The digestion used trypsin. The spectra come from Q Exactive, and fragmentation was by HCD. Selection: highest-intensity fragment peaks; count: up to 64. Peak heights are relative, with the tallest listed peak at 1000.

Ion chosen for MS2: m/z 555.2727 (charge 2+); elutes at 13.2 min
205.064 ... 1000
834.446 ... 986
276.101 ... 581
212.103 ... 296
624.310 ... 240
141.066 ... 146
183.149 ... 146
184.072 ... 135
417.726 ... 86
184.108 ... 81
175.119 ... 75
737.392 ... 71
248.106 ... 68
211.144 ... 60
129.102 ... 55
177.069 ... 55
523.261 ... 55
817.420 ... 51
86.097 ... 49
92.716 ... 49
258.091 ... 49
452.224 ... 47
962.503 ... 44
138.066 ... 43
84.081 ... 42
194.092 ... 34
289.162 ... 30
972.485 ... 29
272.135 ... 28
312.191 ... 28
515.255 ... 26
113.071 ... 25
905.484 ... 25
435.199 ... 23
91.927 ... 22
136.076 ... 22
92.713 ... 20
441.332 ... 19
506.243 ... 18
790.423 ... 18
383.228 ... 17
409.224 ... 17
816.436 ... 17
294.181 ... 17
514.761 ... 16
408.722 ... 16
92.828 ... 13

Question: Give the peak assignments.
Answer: 175.119 y1 +R, 289.162 y2 +N, 452.224 y3 +Y, 523.261 y4 +A, 624.310 y5 +T, 737.392 y6 +I, 834.446 y7 +P, 417.726 y7++, 905.484 y8 +A, 962.503 y9 +G, 205.064 b2 +M[Oxidation]G, 276.101 b3 +A, 272.135 y2-NH3, 435.199 y3-NH3, 816.436 y7-H2O, 817.420 y7-NH3, 408.722 y7-H2O++, 141.066 b2-CH4SO, 212.103 b3-CH4SO, 258.091 b3-H2O, 177.069 a2, 248.106 a3, 183.149 int PI-CO, 211.144 int PI, 294.181 int PIT-H2O, 312.191 int PIT, 383.228 int APIT, 86.097 imm L/I, 136.076 imm Y, 409.224 y7-H2O++ isotope

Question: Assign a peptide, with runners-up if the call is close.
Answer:
* M[Oxidation]GAPITAYNR, probability 99%